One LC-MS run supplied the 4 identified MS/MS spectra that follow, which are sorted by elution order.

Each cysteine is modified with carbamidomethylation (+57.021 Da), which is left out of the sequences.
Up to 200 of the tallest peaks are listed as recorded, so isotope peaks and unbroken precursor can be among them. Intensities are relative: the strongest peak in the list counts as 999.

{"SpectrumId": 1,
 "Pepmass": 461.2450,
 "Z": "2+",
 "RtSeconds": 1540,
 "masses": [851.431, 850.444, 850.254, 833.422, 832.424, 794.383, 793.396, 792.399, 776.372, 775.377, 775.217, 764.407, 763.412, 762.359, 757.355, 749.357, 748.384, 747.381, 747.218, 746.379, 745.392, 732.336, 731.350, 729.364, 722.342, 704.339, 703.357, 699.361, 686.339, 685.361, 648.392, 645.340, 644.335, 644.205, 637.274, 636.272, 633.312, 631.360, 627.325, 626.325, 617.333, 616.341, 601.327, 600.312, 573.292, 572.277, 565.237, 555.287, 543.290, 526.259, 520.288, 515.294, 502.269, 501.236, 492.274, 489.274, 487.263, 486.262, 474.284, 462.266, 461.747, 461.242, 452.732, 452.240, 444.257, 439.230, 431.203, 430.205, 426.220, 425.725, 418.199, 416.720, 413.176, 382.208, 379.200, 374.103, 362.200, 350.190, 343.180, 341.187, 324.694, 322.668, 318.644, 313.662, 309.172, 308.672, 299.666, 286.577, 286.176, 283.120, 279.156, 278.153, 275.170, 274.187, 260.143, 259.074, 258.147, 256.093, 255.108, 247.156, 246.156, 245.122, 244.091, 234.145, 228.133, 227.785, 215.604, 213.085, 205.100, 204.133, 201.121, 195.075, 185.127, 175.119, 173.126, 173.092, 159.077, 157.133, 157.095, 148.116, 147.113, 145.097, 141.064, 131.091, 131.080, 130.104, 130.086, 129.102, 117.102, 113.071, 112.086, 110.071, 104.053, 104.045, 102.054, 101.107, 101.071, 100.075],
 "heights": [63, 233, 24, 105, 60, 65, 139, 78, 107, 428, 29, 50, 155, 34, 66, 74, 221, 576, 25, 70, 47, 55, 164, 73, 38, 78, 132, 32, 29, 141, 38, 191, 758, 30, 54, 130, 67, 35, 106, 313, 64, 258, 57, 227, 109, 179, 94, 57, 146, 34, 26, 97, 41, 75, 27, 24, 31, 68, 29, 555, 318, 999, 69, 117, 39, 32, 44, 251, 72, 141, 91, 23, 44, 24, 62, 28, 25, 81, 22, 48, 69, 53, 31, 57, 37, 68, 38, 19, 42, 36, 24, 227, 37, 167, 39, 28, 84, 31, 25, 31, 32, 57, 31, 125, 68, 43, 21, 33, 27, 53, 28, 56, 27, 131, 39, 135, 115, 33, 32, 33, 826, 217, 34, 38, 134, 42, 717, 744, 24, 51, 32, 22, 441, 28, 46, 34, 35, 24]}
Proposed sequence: ASDRLTMK
Estimated confidence: 99%
Cleavages seen: 7 of 7 | Organism: Mus musculus | Order taken from the database: none
Matched peaks: 147.113 = y1, 278.153 = y2, 379.200 = y3, 648.392 = y5, 324.694 = y5(2+), 763.412 = y6, 382.208 = y6(2+), 850.444 = y7, 425.725 = y7(2+), 159.077 = b2, 430.205 = b4, 215.604 = b4(2+), 543.290 = b5, 644.335 = b6, 322.668 = b6(2+), 775.377 = b7, 129.102 = y1-18, 130.086 = y1-17, 260.143 = y2-18, 631.360 = y5-17, 746.379 = y6-17, 832.424 = y7-18, 833.422 = y7-17, 416.720 = y7-18(2+), 141.064 = b2-18, 256.093 = b3-18, 413.176 = b4-17, 526.259 = b5-17, 626.325 = b6-18, 313.662 = b6-18(2+), 131.080 = a2, 515.294 = a5, 616.341 = a6, 747.381 = a7, 452.240 = prec-18(2+), 452.732 = prec-17(2+), 461.242 = prec(2+), 101.107 = immonium K, 104.053 = immonium M, 112.086 = immonium R-17, 130.104 = y1-18 M+1, 131.091 = y1-17 M+1, 148.116 = y1 M+1, 279.156 = y2 M+1, 461.747 = prec(2+) M+1, 627.325 = b6-18 M+1, 645.340 = b6 M+1, 748.384 = a7 M+1
Likely co-fragmented peptide: TALAM[Oxidation]GADR [z=2] - 173.092 = b2, 175.119 = y1, 286.176 = b3, 565.237 = y5, 636.272 = y6, 749.357 = y7

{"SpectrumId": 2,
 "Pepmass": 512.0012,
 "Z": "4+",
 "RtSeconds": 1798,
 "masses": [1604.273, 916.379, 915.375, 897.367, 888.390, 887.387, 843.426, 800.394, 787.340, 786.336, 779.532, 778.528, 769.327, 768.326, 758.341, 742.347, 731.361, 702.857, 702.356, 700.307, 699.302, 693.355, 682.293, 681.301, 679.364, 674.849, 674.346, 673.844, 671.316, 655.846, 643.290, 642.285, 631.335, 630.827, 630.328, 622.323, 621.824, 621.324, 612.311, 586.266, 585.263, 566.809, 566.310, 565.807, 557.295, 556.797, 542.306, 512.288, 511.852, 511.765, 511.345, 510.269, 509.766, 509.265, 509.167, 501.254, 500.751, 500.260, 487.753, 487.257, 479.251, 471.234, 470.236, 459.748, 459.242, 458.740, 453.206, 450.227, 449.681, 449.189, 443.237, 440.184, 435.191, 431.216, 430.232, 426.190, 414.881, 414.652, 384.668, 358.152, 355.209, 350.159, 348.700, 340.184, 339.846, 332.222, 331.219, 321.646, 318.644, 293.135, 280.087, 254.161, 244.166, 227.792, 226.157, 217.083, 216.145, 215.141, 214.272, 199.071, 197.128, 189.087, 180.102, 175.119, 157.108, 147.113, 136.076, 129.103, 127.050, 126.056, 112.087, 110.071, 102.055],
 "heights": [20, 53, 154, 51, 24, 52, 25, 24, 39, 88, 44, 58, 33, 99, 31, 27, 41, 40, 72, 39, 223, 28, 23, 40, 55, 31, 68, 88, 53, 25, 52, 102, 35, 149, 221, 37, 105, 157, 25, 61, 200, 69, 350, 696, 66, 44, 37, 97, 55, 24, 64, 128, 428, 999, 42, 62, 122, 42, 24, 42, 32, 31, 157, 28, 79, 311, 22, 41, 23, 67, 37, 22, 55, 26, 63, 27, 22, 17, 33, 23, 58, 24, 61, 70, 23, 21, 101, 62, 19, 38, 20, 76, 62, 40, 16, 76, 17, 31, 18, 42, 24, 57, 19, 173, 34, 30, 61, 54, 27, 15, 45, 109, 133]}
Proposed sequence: RPTDDGGSEITGYHVERR
Estimated confidence: 99%
Cleavages seen: 14 of 17 | Organism: Mus musculus | Order taken from the database: R1-P2, H14-E16
Matched peaks: 175.119 = y1, 331.219 = y2, 348.700 = y5(2+), 430.232 = y6(2+), 458.740 = y7(2+), 509.265 = y8(2+), 339.846 = y8(3+), 565.807 = y9(2+), 630.328 = y10(2+), 673.844 = y11(2+), 702.356 = y12(2+), 254.161 = b2, 355.209 = b3, 470.236 = b4, 585.263 = b5, 293.135 = b5(2+), 642.285 = b6, 321.646 = b6(2+), 699.302 = b7, 350.159 = b7(2+), 786.336 = b8, 915.375 = b9, 157.108 = y1-18, 443.237 = y3-17, 542.306 = y4-17, 679.364 = y5-17, 340.184 = y5-17(2+), 450.227 = y7-17(2+), 500.260 = y8-18(2+), 500.751 = y8-17(2+), 556.797 = y9-18(2+), 557.295 = y9-17(2+), 621.324 = y10-18(2+), 693.355 = y12-18(2+), 453.206 = b4-17, 681.301 = b7-18, 768.326 = b8-18, 384.668 = b8-18(2+), 897.367 = b9-18, 449.189 = b9-18(2+), 449.681 = b9-17(2+), 758.341 = a8, 887.387 = a9, 189.087 = TD-28 internal, 197.128 = IT-18 internal, 199.071 = TD-18 internal, 215.141 = IT internal, 217.083 = TD internal, 358.152 = GYH internal, 431.216 = SEIT internal, 102.055 = immonium E, 110.071 = immonium H, 112.087 = immonium R-17, 136.076 = immonium Y, 332.222 = y2 M+1, 459.242 = y7(2+) M+1, 459.748 = y7(2+) M+2, 471.234 = b4 M+1, 501.254 = y8-17(2+) M+1, 509.766 = y8(2+) M+1, 510.269 = y8(2+) M+2, 566.310 = y9(2+) M+1, 566.809 = y9(2+) M+2, 586.266 = b5 M+1, 621.824 = y10-18(2+) M+1, 622.323 = y10-18(2+) M+2, 630.827 = y10(2+) M+1, 631.335 = y10(2+) M+2, 643.290 = b6 M+1, 674.346 = y11(2+) M+1, 674.849 = y11(2+) M+2, 700.307 = b7 M+1, 702.857 = y12(2+) M+1, 769.327 = b8-18 M+1, 787.340 = b8 M+1, 888.390 = a9 M+1, 916.379 = b9 M+1

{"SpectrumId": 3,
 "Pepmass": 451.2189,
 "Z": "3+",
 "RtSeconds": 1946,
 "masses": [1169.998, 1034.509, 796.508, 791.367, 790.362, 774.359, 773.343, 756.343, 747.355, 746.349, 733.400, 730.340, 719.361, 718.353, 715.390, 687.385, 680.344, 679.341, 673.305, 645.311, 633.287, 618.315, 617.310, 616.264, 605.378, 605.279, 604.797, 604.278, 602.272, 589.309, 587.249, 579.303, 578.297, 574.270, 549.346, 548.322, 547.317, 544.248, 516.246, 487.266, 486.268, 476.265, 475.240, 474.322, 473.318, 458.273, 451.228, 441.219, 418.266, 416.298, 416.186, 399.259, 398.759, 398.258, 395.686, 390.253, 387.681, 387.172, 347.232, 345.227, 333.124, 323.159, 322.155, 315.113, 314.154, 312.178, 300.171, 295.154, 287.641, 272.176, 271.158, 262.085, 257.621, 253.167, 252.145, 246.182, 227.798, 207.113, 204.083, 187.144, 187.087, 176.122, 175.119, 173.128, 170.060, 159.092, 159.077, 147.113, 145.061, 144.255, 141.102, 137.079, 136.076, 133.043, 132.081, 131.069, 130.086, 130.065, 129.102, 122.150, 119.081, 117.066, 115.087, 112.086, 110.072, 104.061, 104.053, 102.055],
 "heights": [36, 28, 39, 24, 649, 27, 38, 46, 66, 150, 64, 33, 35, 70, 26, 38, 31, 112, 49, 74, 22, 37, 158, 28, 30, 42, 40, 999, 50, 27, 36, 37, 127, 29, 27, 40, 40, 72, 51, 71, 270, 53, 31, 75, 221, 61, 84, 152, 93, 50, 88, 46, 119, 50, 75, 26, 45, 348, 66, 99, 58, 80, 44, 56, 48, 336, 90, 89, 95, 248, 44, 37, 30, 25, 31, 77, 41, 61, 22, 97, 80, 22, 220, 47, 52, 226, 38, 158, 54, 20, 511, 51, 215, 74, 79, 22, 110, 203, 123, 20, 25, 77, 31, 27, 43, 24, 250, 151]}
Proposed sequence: GSDRWATCATVK
Estimated confidence: 90%
Cleavages seen: 9 of 11 | Organism: Mus musculus | Order taken from the database: G1-S2, D3-R4
Matched peaks: 147.113 = y1, 246.182 = y2, 347.232 = y3, 418.266 = y4, 578.297 = y5, 679.341 = y6, 145.061 = b2, 416.186 = b4, 602.272 = b5, 673.305 = b6, 774.359 = b7, 387.681 = b7(2+), 129.102 = y1-18, 130.086 = y1-17, 756.343 = b7-18, 117.066 = a2, 574.270 = a5, 645.311 = a6, 112.086 = immonium R-17, 133.043 = immonium C(cam), 159.092 = immonium W, 579.303 = y5 M+1, 680.344 = y6 M+1
Likely co-fragmented peptide: LRSEMEMGLRK [z=3] - 416.298 = y3, 473.318 = y4, 486.268 = b4, 617.310 = b5, 733.400 = y6, 746.349 = b6

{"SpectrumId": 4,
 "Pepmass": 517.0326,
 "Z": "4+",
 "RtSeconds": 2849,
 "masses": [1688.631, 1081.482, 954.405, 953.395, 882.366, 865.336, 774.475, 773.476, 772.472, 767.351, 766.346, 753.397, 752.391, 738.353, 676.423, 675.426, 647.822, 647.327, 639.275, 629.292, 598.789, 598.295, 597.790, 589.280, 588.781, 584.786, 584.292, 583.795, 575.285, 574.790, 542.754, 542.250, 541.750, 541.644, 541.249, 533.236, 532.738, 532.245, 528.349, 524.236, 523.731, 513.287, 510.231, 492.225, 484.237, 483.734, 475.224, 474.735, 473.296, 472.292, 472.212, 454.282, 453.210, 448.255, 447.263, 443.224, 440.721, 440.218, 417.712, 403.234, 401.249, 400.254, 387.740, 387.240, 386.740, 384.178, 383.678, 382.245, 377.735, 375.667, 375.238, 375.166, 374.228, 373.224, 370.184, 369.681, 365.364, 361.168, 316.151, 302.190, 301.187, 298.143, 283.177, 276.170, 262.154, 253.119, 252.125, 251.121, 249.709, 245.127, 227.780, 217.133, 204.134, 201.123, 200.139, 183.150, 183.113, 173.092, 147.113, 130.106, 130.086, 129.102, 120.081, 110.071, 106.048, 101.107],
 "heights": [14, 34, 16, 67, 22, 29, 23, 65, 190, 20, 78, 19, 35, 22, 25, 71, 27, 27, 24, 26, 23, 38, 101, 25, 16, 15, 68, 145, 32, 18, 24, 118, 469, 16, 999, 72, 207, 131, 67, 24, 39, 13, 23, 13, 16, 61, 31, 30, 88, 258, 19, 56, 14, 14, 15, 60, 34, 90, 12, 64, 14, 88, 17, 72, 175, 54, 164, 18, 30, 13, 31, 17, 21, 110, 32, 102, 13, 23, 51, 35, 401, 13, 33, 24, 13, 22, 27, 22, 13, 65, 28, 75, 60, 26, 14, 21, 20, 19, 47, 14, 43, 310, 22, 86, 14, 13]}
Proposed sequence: KAQDEGHLSDIVPFKVPGK
Estimated confidence: 99%
Cleavages seen: 15 of 18 | Organism: Mus musculus | Order taken from the database: K1-A2, Q3-D4, E5-G6
Matched peaks: 147.113 = y1, 204.134 = y2, 301.187 = y3, 400.254 = y4, 528.349 = y5, 675.426 = y6, 772.472 = y7, 386.740 = y7(2+), 200.139 = b2, 443.224 = b4, 629.292 = b6, 766.346 = b7, 383.678 = b7(2+), 440.218 = b8(2+), 483.734 = b9(2+), 1081.482 = b10, 541.249 = b10(2+), 361.168 = b10(3+), 597.790 = b11(2+), 647.327 = b12(2+), 129.102 = y1-18, 130.086 = y1-17, 283.177 = y3-18, 382.245 = y4-18, 183.113 = b2-17, 375.166 = b7-17(2+), 474.735 = b9-18(2+), 475.224 = b9-17(2+), 532.245 = b10-18(2+), 532.738 = b10-17(2+), 588.781 = b11-18(2+), 589.280 = b11-17(2+), 101.107 = a1, 738.353 = a7, 201.123 = LS internal, 217.133 = PF-28 internal, 245.127 = PF internal, 276.170 = FK internal, 316.151 = LSD internal, 373.224 = PFK internal, 375.238 = FKV internal, 453.210 = HLSD internal, 472.292 = VPFK internal, 110.071 = immonium H, 120.081 = immonium F, 130.106 = y1-18 M+1, 302.190 = y3 M+1, 374.228 = PFK internal M+1, 375.667 = b7-17(2+) M+1, 384.178 = b7(2+) M+1, 387.240 = y7(2+) M+1, 387.740 = y7(2+) M+2, 440.721 = b8(2+) M+1, 473.296 = VPFK internal M+1, 484.237 = b9(2+) M+1, 533.236 = b10-17(2+) M+1, 541.750 = b10(2+) M+1, 542.250 = b10(2+) M+2, 542.754 = b10(2+) M+3, 598.295 = b11(2+) M+1, 767.351 = b7 M+1, 773.476 = y7 M+1, 774.475 = y7 M+2

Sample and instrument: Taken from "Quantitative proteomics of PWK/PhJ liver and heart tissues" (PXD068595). The sample under study is from Mus musculus. Study of the PWK/PhJ mouse as a model of diet-induced steatohepatitis with cardiac dysfunction. Male and female mice housed at thermoneutral or room temperature were fed chow or Western diet, and liver and heart tissues were profiled by label-free proteomics. Sample conditions: strain: PWK/PhJ; material: heart. Protease used: trypsin. MS instrument: Orbitrap Exploris 480 | fragmentation: HCD.